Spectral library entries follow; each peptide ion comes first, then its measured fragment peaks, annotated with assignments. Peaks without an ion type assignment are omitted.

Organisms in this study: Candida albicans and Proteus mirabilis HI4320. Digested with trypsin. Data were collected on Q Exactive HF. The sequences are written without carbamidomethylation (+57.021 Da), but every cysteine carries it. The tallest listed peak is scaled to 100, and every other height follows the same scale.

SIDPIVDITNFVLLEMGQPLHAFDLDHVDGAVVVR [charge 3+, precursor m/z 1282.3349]
173.128 46 <a2>
175.119 21 <y1>
183.149 63 <int(PI-CO)>
185.092 8 <int(DP-CO)>
201.123 22 <b2>
211.144 50 <int(PI)>
213.087 13 <int(DP)>
216.098 6 <int(TN)>
229.118 6 <int(ID)>
310.212 18 <int(PIV)>
316.150 25 <b3>
326.171 38 <int(IDP)>
328.185 5 <int(IVD)>
361.186 6 <int(NFV)>
363.166 9 <int(TNF)>
373.254 9 <y3>
395.192 8 <b4-H2O>
413.203 28 <b4>
425.239 63 <int(DPIV)>
462.235 8 <int(TNFV)>
472.325 6 <y4>
498.296 10 <a5>
526.290 13 <b5>
538.322 9 <int(PIVDI)>
600.383 100 <y6>
625.357 11 <b6>
715.410 13 <y7>
722.372 5 <b7-H2O>
814.483 9 <y8>
825.429 5 <y15 2+>
853.465 5 <b8>
930.497 10 <y17 2+>
951.537 53 <y9>
1066.563 8 <y10>
1179.654 19 <y11>
1294.676 6 <y12>
1441.750 10 <y13>
1512.789 13 <y14>
1513.781 14 <y14 iso1>
1649.851 9 <y15>
1651.877 6 <b15-H2O>
1860.004 15 <y17>
Assignment confidence: 0.99

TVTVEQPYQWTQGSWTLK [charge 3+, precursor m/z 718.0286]
129.102 11 <y1-H2O>
130.087 9 <y1-NH3>
136.075 21 <immonium Y>
147.113 11 <y1>
159.092 49 <immonium W>
173.128 100 <a2>
183.113 3 <b2-H2O>
201.124 40 <b2>
212.103 5 <int(TQ-H2O)>
229.119 4 <int(VE)>
230.114 6 <int(TQ)>
233.129 21 <int(PY-CO)>
240.098 9 <int(EQ-H2O)>
258.109 7 <int(EQ)>
260.196 5 <y2>
261.123 8 <int(PY)>
284.160 18 <b3-H2O>
288.136 4 <int(WT)>
292.129 7 <int(YQ)>
302.171 10 <b3>
330.167 8 <int(TVE)>
357.178 4 <int(VEQ)>
361.244 11 <y3>
383.229 12 <b4-H2O>
389.181 23 <int(QPY)>
401.235 4 <b4>
458.226 7 <int(TVEQ)>
473.216 3 <int(WTQG)>
512.275 5 <b5-H2O>
547.321 9 <y4>
634.357 4 <y5>
691.377 16 <y6>
801.421 3 <y7-H2O>
802.417 7 <y7-NH3>
819.433 8 <y7>
920.483 16 <y8>
1106.564 7 <y9>
Assignment confidence: 0.99

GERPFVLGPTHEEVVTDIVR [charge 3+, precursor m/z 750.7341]
120.081 11 <immonium F>
155.082 9 <int(GP)>
158.093 13 <y1-NH3>
159.077 10 <a2>
171.113 13 <int(LG)>
175.119 77 <y1>
187.071 10 <b2>
201.124 10 <int(VT)>
239.115 11 <int(TH)>
245.130 15 <int(PF)>
249.098 11 <int(HE-H2O)>
257.162 15 <y2-NH3>
267.110 26 <int(HE)>
274.188 9 <y2>
315.177 8 <a3>
343.173 45 <b3>
358.162 8 <int(EEV)>
387.272 98 <y3>
396.151 13 <int(HEE)>
429.236 12 <int(EVVT)>
502.299 9 <y4>
587.302 17 <b5>
598.820 8 <y10 2+>
603.349 41 <y5>
658.369 17 <a6>
660.839 13 <b12 2+>
686.359 50 <b6>
702.417 69 <y6>
725.362 23 <b13 2+>
771.454 18 <a7>
774.897 8 <b14 2+>
799.449 46 <b7>
801.488 64 <y7>
828.477 11 <a8>
856.468 71 <b8>
912.521 9 <y8-H2O>
930.526 100 <y8>
1026.570 53 <a10>
1036.560 39 <b10-H2O>
1041.565 14 <y9-H2O>
1054.573 56 <b10>
1059.570 96 <y9>
1196.624 16 <y10>
1279.656 9 <y11-H2O>
1297.669 13 <y11>
Assignment confidence: 0.99

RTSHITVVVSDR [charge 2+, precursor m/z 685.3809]
157.109 11 <y1-H2O>
158.093 14 <y1-NH3>
175.119 100 <y1>
197.104 3 <int(SH-CO)>
203.066 3 <int(SD)>
223.155 3 <int(HI-CO)>
225.099 5 <int(SH)>
241.130 6 <b2-NH3>
251.150 3 <int(HI)>
273.119 7 <y2-NH3>
282.181 4 <int(TVV-H2O)>
290.147 3 <y2>
300.195 3 <int(TVV)>
326.146 6 <int(TSH)>
339.688 11 <b6-H2O 2+>
348.693 10 <b6 2+>
360.151 13 <y3-NH3>
377.178 5 <y3>
389.222 16 <b7-H2O 2+>
398.228 11 <b7 2+>
447.761 7 <b8 2+>
459.220 6 <y4-NH3>
465.221 7 <b4-NH3>
476.245 5 <y4>
482.247 8 <b4>
567.336 4 <a5>
575.316 7 <y5>
595.331 5 <b5>
674.385 6 <y6>
676.376 17 <prec-H2O 2+>
676.871 59 <prec-NH3 2+>
696.380 4 <b6>
767.451 6 <a7>
775.431 24 <y7>
778.421 3 <b7-NH3>
795.448 9 <b7>
866.521 7 <a8>
877.493 3 <b8-NH3>
888.516 14 <y8>
894.515 11 <b8>
965.586 5 <a9>
993.585 6 <b9>
1025.575 6 <y9>
1112.608 10 <y10>
1178.621 6 <b11-NH3>
1195.646 31 <b11>
1213.654 13 <y11>
Assignment confidence: 0.99